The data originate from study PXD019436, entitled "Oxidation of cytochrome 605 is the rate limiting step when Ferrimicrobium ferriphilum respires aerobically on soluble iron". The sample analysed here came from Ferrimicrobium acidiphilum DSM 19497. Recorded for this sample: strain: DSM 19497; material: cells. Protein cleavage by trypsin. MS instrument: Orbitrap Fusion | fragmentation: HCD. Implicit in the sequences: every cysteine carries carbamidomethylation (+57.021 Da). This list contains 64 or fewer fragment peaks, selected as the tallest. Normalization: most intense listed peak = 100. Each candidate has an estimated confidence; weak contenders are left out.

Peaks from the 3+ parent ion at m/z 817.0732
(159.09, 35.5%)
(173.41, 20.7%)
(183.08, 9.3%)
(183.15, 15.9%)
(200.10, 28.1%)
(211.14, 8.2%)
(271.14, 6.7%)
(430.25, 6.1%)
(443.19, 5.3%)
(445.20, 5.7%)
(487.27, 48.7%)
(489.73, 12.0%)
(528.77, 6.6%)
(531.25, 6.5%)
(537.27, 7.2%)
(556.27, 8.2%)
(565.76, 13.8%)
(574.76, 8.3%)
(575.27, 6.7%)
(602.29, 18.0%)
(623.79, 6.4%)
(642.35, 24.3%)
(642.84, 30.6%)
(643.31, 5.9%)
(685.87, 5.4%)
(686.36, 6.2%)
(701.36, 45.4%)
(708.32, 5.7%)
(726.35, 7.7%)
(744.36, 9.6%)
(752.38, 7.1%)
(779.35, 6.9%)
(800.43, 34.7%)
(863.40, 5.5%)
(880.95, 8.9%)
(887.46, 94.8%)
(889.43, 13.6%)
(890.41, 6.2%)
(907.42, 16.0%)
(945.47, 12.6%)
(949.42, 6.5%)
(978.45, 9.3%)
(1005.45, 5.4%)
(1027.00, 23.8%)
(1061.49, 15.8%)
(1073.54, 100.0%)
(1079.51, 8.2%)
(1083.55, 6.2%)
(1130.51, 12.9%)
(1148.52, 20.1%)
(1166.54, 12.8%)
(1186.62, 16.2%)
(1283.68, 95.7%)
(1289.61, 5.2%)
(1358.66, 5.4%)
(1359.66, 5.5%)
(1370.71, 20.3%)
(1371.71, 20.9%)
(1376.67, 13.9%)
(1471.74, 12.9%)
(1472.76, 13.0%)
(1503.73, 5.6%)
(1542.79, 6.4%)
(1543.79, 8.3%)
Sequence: AQAGDLSTYATSPIWSVVDGPWK
Estimated probability: 99%
Mods: none
Monoisotopic mass: 2448.1961 Da
Share of listed intensity explained: 79%
Peptide ends: one end was not made by the enzyme
Assigned peaks: imm W (159.09), b2-NH3 (183.08), int. PI-CO (183.15), b2 (200.10), int. PI (211.14), b3 (271.14), y3 (430.25), b5 (443.19), y4 (487.27), y9-NH3(2+) (528.77), y9(2+) (537.27), b6 (556.27), y5 (602.29), y11(2+) (642.35), y11(2+) M+1 (642.84), b7 (643.31), y12(2+) (685.87), y6 (701.36), b8-H2O (726.35), b8 (744.36), y7 (800.43), y8 (887.46), b9 (907.42), b10 (978.45), b11-H2O (1061.49), y9 (1073.54), b11 (1079.51), b12-H2O (1148.52), b12 (1166.54), y10 (1186.62), y11 (1283.68), b14-H2O (1358.66), b14-NH3 (1359.66), y12 (1370.71), y12 M+1 (1371.71), b14 (1376.67), y13 (1471.74), y14 (1542.79), y14 M+1 (1543.79)